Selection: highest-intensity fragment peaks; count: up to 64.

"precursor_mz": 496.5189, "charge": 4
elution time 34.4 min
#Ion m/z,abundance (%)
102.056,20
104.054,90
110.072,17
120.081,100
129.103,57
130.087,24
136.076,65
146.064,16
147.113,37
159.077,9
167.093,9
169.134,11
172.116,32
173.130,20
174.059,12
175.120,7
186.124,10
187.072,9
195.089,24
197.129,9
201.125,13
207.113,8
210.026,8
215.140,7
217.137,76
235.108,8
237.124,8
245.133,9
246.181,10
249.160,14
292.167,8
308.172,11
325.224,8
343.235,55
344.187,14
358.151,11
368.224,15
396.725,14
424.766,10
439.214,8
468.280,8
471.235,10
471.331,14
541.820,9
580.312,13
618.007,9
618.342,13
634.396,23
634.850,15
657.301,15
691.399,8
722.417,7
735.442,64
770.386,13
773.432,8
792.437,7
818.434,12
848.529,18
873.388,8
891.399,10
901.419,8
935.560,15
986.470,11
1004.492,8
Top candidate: MIGHYLGEFSITYKPVK (0.99)
Calculated mass: 1982.0336 Da; Error: +6.5 ppm; Cleavages seen: 14 of 16; Source protein: Small ribosomal subunit protein uS19 (RPS15, P62841); Residues: 111-127; Protein's organism: Homo sapiens; Observed mass: 1982.046 Da
What each peak is:
- E immonium, 102.06
- M immonium, 104.05
- H immonium, 110.07
- F immonium, 120.08
- y1-18, 129.10
- y1-17, 130.09
- Y immonium, 136.08
- y1, 147.11
- int(GE-28), 159.08
- int(GH-28), 167.09
- int(PV-28), 169.13
- int(SI-28), 173.13
- int(GE), 187.07
- int(GH), 195.09
- int(PV), 197.13
- int(SI), 201.13
- int(FS-28), 207.11
- int(IT), 215.14
- a2, 217.14
- int(FS), 235.11
- b2, 245.13
- y2, 246.18
- int(YK), 292.17
- int(IGH), 308.17
- y3-18, 325.22
- y3, 343.24
- int(GHY), 358.15
- y6^2, 368.22
- y7^2, 424.77
- b4, 439.21
- y8^2, 468.28
- int(IGHY), 471.24
- y4, 471.33
- y9^2, 541.82
- y15^3, 580.31
- y16^3, 618.01
- y16^3+i, 618.34
- y5, 634.40
- y11^2, 634.85
- y12^2, 691.40
- y6, 735.44
- y7, 848.53
- b8, 901.42
- y8, 935.56

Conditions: Source species: Homo sapiens. Recorded for this sample: strain: HUVEC; material: endothelial cell lysate immunoprecipitate; treatment: VEGF; time: 60 min; method: nanoLC-MS/MS Q Exactive, label-free DDA. Acquired with HCD fragmentation.